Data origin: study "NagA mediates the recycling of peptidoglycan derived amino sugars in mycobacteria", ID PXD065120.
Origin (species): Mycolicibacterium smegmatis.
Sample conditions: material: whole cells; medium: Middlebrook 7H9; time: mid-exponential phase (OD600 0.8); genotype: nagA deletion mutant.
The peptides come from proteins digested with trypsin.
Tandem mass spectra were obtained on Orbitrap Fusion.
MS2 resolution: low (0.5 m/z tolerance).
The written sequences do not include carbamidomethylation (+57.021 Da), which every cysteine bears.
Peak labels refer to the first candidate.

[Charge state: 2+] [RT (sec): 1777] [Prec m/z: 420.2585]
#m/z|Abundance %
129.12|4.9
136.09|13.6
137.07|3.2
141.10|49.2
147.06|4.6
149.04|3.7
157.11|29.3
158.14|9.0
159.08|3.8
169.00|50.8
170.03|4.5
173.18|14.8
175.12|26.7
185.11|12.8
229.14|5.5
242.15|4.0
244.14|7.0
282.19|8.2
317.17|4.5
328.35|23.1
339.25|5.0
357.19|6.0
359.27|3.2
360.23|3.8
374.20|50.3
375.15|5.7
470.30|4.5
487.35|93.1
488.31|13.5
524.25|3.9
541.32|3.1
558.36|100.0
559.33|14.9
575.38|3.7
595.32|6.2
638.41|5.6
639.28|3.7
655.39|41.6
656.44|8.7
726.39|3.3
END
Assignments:
175.12	y1 +R
317.17	y3 +AA
374.20	y4 +G
487.35	y5 +L
244.14	y5++
558.36	y6 +A
655.39	y7 +P
328.35	y7++
726.39	y8 +A
185.11	b2 +LA
282.19	b3 +P
229.14	y2-NH3
357.19	y4-NH3
470.30	y5-NH3
541.32	y6-NH3
638.41	y7-NH3
157.11	a2 or y1-H2O
375.15	y4 M+1
488.31	y5 M+1
559.33	y6 M+1
656.44	y7 M+1
ID: LAPALGAAR
How sure: secure
PTMs: none | Elemental formula: C37H66N12O10 | Theoretical neutral mass: 838.5025 Da | Precursor mass error: -0.0 ppm | Intensity explained: 70% | Bonds covered: 7 of 8 | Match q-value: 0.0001 | Order taken from the database: none